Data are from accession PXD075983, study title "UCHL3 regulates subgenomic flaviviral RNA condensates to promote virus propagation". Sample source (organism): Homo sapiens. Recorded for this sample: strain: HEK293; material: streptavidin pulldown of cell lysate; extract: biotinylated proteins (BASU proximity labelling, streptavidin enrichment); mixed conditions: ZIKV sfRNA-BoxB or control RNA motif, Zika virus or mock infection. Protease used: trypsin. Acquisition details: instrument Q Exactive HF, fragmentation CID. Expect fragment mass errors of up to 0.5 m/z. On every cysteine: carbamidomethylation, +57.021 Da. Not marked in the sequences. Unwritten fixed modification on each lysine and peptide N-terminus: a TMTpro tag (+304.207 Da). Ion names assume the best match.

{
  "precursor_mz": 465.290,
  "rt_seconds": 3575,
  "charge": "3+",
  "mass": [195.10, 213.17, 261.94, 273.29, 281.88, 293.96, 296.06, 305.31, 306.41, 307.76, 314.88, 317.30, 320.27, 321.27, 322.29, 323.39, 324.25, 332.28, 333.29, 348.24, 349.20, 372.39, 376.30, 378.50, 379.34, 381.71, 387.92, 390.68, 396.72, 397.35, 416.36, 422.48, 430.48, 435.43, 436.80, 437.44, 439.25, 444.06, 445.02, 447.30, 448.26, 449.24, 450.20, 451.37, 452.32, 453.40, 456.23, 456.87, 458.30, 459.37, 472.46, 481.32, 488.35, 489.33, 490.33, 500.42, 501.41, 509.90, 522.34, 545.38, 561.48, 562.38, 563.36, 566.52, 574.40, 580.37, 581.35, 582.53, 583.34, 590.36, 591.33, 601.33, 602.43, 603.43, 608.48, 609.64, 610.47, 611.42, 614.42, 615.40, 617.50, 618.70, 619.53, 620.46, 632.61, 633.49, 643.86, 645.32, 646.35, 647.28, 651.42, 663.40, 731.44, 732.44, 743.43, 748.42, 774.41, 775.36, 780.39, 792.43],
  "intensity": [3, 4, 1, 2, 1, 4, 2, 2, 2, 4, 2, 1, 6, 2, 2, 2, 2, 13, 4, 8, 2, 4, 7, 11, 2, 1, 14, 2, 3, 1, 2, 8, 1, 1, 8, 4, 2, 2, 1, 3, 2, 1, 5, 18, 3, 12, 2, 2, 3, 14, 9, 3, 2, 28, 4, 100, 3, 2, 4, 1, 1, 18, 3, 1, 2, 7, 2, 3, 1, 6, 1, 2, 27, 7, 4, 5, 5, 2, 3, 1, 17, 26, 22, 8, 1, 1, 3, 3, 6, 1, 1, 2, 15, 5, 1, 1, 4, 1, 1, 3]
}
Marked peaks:
- 451.37: y1
- 580.37: y2
- 792.43: y4
- 396.72: y4 2+
- 453.40: y5 2+
- 376.30: b1
- 489.33: b2
- 602.43: b3
- 472.46: b6 2+
- 562.38: y2-H2O
- 387.92: y4-H2O 2+
- 459.37: precursor-H2O 3+
- 452.32: y1 M+1
- 490.33: b2 M+1
- 581.35: y2 M+1
- 603.43: b3 M+1
Matches: {"ALLPDEK": "very high, 99%"}
Modifications: only the fixed ones | Chemical formula: C51[13C]14H110N10[15N]4O18 | Calculated monoisotopic mass: 1392.8474 Da | Explained intensity: 30% | Bonds covered: 5 of 6 | Taxon: Homo sapiens